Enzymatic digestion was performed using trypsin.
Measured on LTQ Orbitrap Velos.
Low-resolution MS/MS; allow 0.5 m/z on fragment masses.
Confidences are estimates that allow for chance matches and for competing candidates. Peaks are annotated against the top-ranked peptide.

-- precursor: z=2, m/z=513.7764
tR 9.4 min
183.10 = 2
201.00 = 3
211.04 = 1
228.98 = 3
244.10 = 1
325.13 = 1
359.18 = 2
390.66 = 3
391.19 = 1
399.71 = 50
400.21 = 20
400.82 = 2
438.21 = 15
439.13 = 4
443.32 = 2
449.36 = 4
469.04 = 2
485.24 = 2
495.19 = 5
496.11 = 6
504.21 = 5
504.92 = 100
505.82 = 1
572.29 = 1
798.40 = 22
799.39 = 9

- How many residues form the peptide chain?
  It contains 9 residues.

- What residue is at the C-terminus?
  Lysine, written K.

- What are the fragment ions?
  244.10 -> y2 +PK; 798.40 -> y7; 399.71 -> y7^2; 449.36 -> y8^2 +V; 228.98 -> b2 +EV; 390.66 -> y7-18^2; 211.04 -> b2-18; 201.00 -> a2; 504.92 -> precursor-18^2; 799.39 -> y7 M+1

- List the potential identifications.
  EVPEEAKPK - confident

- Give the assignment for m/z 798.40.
  Identity of m/z 798.40: y7 - the last 7 residues (PEEAKPK), charge 1+.

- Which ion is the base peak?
  The m/z 504.92 peak is precursor-18^2, meaning the whole peptide after loss of water.

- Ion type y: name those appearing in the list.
  y2, y7 and y8.

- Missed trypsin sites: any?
  No missed sites.